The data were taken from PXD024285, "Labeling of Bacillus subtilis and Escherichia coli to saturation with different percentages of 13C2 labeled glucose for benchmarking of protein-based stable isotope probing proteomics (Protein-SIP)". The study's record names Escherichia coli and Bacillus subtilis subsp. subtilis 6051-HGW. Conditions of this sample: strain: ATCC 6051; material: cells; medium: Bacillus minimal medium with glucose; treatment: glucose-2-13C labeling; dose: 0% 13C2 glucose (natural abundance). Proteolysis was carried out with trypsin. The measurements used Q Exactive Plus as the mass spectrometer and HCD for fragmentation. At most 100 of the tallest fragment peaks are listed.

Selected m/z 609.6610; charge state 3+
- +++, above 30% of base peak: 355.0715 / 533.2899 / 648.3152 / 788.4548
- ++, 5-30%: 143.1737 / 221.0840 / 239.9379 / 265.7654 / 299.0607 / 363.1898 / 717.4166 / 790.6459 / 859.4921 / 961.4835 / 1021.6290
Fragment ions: y_5 = 533.2899 | y_6 = 648.3152 | y_9 = 961.4835
Match: ISLPENLVAELDGVAMR
ID confidence: 60%